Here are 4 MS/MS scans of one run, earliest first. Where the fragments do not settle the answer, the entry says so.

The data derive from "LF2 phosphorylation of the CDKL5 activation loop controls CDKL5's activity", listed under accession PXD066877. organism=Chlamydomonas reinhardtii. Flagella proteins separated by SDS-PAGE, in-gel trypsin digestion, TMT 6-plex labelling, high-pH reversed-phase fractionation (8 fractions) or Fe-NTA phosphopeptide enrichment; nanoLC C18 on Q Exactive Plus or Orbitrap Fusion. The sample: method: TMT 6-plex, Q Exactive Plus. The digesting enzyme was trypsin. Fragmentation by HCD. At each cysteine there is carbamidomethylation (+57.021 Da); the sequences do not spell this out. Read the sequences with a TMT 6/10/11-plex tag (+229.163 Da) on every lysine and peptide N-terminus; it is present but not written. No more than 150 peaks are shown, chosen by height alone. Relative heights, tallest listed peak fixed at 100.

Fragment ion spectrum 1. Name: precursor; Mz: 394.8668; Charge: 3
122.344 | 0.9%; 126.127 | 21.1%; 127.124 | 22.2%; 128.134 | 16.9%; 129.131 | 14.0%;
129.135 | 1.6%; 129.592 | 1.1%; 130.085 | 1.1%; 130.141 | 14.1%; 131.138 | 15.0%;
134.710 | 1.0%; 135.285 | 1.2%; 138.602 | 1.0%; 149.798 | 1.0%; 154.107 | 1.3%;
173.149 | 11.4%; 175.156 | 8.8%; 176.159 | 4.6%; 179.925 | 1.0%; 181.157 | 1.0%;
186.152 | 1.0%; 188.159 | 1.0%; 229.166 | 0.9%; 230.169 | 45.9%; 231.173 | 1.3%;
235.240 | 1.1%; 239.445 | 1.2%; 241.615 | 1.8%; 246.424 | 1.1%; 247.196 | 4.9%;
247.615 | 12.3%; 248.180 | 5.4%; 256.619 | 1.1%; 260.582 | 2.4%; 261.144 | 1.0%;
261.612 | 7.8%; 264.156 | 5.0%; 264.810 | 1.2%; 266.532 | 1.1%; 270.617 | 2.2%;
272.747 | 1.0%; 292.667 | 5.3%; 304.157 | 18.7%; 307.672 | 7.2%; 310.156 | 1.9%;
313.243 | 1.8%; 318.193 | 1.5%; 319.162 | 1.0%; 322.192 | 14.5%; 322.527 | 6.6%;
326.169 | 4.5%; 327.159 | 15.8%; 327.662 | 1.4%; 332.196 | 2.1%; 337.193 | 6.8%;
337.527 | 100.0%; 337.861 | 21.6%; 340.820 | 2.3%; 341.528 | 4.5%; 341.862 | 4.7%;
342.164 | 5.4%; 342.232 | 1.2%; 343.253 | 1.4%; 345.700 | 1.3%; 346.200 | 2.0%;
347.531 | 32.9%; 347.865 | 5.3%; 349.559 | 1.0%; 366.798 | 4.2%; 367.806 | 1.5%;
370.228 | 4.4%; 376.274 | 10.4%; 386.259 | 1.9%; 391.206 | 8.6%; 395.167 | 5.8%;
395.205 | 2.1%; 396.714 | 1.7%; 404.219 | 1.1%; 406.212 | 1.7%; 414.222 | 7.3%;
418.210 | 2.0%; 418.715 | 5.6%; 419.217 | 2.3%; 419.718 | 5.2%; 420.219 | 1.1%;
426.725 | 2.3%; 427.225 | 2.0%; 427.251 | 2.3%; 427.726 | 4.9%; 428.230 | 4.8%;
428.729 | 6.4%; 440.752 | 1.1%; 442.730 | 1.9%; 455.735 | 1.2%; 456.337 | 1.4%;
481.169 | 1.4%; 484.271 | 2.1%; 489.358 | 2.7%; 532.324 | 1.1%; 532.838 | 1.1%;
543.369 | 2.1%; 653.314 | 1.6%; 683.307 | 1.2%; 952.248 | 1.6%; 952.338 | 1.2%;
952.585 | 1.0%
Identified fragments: -
Candidate: not identified
Precursor neutral mass: 1181.579 Da

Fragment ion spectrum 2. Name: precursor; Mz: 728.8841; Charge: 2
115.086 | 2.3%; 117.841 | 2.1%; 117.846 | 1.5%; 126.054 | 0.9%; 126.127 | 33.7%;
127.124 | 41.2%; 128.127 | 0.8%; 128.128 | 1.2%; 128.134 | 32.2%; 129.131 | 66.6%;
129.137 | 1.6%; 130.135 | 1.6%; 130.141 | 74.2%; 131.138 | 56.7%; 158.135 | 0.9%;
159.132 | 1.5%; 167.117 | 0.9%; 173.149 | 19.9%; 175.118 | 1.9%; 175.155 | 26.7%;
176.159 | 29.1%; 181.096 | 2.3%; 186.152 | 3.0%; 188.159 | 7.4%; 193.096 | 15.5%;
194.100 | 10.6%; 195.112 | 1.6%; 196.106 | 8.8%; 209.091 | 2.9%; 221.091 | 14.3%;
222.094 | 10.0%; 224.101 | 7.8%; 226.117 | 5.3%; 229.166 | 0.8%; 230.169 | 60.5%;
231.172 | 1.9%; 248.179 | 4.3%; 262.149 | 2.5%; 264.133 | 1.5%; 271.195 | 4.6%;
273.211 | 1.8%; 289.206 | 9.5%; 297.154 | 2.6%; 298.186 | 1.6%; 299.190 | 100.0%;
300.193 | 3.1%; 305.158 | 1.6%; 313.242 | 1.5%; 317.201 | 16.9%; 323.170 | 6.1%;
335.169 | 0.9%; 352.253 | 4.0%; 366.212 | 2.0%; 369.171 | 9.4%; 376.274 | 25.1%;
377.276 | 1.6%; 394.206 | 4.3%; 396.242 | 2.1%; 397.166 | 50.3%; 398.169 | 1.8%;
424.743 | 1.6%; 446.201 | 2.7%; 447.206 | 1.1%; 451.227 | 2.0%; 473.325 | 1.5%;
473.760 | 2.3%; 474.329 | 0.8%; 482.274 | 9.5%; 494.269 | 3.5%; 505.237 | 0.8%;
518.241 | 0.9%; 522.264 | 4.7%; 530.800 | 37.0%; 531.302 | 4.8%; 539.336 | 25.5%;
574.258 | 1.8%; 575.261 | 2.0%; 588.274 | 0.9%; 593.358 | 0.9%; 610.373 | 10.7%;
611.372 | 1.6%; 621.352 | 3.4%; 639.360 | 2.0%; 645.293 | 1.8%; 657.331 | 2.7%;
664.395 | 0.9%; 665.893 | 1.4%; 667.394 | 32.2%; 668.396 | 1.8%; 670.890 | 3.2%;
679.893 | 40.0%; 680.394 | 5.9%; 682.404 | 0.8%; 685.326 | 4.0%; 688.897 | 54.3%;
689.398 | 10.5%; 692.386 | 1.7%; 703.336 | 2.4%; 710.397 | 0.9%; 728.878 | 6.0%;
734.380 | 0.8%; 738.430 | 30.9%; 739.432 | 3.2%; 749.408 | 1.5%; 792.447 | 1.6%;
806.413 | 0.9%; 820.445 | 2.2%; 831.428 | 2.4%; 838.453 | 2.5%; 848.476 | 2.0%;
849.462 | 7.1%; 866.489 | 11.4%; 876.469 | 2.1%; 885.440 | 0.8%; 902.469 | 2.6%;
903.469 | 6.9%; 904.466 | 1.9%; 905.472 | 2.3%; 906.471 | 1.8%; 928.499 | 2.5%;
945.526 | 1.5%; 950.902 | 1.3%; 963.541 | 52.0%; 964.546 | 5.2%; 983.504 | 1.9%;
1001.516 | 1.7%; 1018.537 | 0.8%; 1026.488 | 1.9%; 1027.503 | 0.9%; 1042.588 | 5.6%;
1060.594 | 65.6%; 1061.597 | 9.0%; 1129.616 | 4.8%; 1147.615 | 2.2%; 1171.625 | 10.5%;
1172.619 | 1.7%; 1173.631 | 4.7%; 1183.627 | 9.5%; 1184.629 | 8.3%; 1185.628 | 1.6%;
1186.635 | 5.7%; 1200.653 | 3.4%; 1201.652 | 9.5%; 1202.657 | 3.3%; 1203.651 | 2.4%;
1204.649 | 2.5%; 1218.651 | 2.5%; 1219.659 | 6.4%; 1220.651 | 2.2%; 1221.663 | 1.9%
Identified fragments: -
Candidate: unknown
Precursor neutral mass: 1455.754 Da

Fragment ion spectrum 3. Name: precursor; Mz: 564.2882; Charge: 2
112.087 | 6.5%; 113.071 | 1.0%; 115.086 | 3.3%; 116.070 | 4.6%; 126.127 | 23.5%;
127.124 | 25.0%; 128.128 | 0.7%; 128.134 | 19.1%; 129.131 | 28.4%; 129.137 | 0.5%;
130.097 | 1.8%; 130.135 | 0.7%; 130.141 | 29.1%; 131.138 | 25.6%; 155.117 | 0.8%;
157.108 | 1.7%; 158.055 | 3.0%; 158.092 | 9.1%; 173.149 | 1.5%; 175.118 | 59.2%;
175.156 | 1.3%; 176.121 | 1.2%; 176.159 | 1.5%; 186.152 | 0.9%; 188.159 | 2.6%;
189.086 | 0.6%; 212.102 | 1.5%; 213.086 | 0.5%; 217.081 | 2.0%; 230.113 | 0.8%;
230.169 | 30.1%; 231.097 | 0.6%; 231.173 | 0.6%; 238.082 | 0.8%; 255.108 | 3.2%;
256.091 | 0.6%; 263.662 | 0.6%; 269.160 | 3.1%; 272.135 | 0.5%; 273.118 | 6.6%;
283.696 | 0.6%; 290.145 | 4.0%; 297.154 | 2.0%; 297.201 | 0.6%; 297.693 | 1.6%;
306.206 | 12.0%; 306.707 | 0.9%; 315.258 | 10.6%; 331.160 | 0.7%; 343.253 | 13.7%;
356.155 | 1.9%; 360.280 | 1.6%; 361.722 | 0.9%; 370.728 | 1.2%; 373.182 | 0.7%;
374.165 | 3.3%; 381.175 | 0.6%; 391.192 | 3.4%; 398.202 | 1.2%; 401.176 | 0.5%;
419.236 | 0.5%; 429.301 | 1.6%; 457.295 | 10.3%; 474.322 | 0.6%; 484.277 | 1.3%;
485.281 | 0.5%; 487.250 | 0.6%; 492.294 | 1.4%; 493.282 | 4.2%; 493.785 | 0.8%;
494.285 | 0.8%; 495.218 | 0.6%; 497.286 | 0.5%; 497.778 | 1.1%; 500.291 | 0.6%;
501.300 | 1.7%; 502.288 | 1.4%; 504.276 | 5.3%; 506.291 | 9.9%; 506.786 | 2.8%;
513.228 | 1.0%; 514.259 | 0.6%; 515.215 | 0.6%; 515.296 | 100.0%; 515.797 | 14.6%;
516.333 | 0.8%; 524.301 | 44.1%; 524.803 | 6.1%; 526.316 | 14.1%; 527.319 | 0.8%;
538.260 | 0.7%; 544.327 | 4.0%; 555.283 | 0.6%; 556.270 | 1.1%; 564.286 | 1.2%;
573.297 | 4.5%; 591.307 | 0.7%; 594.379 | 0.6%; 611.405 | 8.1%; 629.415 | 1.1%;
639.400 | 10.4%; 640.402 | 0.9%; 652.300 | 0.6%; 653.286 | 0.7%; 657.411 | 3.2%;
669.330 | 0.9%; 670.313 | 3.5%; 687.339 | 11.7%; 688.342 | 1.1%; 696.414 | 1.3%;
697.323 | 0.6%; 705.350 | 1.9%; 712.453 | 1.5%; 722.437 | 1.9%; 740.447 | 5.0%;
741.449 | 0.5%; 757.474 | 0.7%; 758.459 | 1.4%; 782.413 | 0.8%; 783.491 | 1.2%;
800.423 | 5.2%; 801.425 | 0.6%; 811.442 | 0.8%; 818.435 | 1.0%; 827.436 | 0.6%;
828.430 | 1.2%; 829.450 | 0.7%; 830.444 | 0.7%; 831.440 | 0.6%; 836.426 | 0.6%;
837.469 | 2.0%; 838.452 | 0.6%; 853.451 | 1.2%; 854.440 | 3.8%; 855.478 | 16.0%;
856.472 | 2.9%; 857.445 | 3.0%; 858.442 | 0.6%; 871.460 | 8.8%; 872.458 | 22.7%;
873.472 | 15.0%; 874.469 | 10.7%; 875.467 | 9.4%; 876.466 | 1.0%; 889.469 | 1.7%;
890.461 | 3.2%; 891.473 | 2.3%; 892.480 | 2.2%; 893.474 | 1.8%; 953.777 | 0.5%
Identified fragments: [(175.12, "y1 +R"), (290.15, "y2 +D"), (391.19, "y3 +T"), (504.28, "y4 +L"), (343.25, "b1 +I"), (457.30, "b2 +N"), (157.11, "y1-H2O"), (158.09, "y1-NH3"), (272.14, "y2-H2O"), (273.12, "y2-NH3"), (373.18, "y3-H2O"), (374.17, "y3-NH3"), (487.25, "y4-NH3"), (573.30, "y5-H3PO4"), (687.34, "y6-H3PO4"), (526.32, "b3-H3PO4"), (639.40, "b4-H3PO4"), (740.45, "b5-H3PO4"), (855.48, "b6-H3PO4"), (315.26, "a1"), (429.30, "a2"), (515.30, "p-H3PO4²⁺"), (555.28, "p-H2O²⁺"), (564.29, "p²⁺"), (189.09, "int TD-CO"), (217.08, "int TD"), (112.09, "imm(R-NH3)"), (230.17, "intact tag"), (126.13, "tag reporter"), (127.12, "tag reporter"), (128.13, "tag reporter"), (128.13, "tag reporter"), (129.13, "tag reporter"), (129.14, "tag reporter"), (130.14, "tag reporter"), (130.14, "tag reporter"), (131.14, "tag reporter"), (176.12, "y1 M+1"), (231.17, "intact tag M+1"), (515.80, "p-H3PO4²⁺ M+1"), (527.32, "b3-H3PO4 M+1"), (640.40, "b4-H3PO4 M+1"), (688.34, "y6-H3PO4 M+1"), (741.45, "b5-H3PO4 M+1")]
Candidate: INS[Phospho]LTDR
Confidence in the match: 90%
Calculated monoisotopic mass: 1126.5586 Da; Precursor neutral mass: 1126.562 Da

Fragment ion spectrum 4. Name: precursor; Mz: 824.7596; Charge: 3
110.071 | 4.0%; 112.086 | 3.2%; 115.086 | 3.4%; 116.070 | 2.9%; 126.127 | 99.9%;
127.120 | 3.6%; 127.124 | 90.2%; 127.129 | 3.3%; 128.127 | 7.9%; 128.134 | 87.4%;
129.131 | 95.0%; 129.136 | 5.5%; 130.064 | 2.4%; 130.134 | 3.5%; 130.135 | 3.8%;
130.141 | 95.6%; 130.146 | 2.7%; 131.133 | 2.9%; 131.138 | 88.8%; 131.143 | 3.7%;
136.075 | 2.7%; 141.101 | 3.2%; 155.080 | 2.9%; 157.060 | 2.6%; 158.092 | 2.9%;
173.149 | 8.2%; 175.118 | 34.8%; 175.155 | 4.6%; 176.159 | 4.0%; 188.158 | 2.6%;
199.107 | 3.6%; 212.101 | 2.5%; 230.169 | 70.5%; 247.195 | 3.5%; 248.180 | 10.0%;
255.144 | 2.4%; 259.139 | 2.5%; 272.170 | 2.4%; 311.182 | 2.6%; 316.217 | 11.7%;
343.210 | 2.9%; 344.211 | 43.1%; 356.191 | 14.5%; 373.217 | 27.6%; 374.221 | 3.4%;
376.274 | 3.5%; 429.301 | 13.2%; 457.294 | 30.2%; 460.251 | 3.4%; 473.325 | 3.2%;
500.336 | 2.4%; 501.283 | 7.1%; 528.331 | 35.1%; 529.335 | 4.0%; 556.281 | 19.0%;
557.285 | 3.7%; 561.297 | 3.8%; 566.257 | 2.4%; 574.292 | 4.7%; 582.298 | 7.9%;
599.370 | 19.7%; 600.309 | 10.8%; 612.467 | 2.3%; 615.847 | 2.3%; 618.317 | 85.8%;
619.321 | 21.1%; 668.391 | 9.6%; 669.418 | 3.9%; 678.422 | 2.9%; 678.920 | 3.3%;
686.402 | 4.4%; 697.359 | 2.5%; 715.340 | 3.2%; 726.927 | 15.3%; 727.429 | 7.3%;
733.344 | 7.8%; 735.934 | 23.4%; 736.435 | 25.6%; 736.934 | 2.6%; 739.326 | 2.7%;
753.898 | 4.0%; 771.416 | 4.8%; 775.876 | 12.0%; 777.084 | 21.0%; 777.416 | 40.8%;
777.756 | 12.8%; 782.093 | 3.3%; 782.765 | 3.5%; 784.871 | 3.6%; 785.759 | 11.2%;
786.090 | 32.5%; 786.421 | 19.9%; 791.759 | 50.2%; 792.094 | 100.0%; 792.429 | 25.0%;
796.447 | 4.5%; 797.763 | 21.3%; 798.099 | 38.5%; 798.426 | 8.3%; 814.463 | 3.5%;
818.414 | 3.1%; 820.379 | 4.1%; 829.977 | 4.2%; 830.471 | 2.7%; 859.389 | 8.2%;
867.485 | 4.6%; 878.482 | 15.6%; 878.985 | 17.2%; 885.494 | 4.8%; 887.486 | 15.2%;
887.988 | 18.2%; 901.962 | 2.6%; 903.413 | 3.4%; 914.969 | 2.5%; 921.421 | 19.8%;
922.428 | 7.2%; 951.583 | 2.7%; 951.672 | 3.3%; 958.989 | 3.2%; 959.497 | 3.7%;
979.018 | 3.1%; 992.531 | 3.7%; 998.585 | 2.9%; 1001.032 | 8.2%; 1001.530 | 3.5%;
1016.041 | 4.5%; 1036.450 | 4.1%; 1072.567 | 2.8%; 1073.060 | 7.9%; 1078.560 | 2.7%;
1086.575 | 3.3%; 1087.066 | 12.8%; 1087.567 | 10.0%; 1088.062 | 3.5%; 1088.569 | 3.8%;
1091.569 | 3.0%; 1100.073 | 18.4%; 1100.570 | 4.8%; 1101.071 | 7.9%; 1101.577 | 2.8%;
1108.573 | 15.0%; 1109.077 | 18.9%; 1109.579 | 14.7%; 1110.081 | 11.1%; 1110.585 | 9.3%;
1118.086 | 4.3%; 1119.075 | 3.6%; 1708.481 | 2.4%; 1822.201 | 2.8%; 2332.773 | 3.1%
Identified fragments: -
Candidate: none found
Precursor neutral mass: 2471.257 Da